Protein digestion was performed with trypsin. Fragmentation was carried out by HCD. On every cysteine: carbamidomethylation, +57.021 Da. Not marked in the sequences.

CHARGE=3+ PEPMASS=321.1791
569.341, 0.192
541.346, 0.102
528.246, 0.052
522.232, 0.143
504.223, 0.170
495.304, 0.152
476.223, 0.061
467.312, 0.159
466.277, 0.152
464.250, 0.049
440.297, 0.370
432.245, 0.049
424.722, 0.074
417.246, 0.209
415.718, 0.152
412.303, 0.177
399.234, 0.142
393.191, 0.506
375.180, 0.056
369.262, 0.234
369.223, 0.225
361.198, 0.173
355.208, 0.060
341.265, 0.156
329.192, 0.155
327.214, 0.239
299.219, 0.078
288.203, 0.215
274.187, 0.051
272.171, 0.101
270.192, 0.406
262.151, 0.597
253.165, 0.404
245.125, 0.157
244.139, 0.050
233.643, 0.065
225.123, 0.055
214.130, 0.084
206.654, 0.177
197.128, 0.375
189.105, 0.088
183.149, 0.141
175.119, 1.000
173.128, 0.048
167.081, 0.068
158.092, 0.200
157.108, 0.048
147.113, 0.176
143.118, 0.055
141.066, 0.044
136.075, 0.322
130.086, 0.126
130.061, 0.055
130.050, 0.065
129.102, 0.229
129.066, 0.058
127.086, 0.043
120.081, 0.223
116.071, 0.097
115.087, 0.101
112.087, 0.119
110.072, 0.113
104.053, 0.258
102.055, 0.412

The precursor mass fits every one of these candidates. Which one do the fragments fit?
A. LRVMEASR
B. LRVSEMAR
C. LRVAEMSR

Answer: C
Matched ions (b and y): 5 for A, 5 for B and 9 for C.

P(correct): 99%
Peak identities:
ion	m/z
immonium E	102.055
immonium M	104.053
immonium R-NH3	112.087
b2-NH3++	127.086
y1-H2O	157.108
y1-NH3	158.092
y1	175.119
y2-H2O	244.139
y2-NH3	245.125
b2-NH3	253.165
y2	262.151
b2	270.192
internal-RVA	327.214
a3	341.265
b3	369.262
y3-H2O	375.180
y3	393.191
a4	412.303
y7-H2O++	415.718
y7++	424.722
b4	440.297
y4-H2O	504.223
y4	522.232
a5	541.346
b5	569.341